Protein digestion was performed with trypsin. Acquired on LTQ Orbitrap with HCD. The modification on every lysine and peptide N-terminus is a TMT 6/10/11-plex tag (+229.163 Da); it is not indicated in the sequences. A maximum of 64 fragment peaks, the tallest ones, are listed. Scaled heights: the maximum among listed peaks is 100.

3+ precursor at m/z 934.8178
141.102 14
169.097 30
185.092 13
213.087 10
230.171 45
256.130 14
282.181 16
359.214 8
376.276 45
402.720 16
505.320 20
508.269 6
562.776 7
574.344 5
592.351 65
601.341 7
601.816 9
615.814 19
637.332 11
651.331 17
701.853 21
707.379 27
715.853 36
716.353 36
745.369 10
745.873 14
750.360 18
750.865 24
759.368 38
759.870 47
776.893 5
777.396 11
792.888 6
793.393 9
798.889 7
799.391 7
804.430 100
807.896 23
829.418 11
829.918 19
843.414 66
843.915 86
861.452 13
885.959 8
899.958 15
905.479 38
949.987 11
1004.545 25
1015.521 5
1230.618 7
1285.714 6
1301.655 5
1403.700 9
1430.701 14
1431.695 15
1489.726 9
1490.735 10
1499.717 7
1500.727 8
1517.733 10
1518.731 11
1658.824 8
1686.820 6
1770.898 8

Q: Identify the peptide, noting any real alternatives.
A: ELEREESGAAESPALVTPDSEK, probability 0.99

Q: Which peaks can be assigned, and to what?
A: 141.102 internal PA-CO; 169.097 internal PA; 185.092 internal SP; 213.087 internal PD; 230.171 tag ion; 256.130 internal SPA; 282.181 internal PAL; 359.214 b1; 376.276 y1; 402.720 y5++; 505.320 y2; 508.269 b6++; 574.344 y3-H2O; 592.351 y3; 601.341 b3; 615.814 b9++; 651.331 b10++; 707.379 y4; 715.853 b11++; 716.353 b11++ isotope; 750.360 b12-H2O++; 750.865 b12-H2O++ isotope; 759.368 b12++; 759.870 b12++ isotope; 798.889 b13-H2O++; 799.391 b13-H2O++ isotope; 804.430 y5; 807.896 b13++; 843.414 b14++; 843.915 b14++ isotope; 885.959 y16-NH3++; 899.958 b15++; 905.479 y6; 949.987 y17-H2O++; 1004.545 y7; 1015.521 b6; 1230.618 b9; 1285.714 y10; 1301.655 b10; 1430.701 b11; 1431.695 b11 isotope; 1489.726 a12; 1490.735 a12 isotope; 1499.717 b12-H2O; 1500.727 b12-H2O isotope; 1517.733 b12; 1518.731 b12 isotope; 1770.898 y16-NH3

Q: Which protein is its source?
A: Protein KTI12 homolog (KTI12, Q96EK9), residues 173 to 194.

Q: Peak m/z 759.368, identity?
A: m/z 759.368: b12++, the first 12 residues (ELEREESGAAES), charge 2+.

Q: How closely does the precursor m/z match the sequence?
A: -0.7 ppm, based on a calculated m/z of 934.8185.

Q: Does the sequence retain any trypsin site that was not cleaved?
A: Missed after R4; count 1.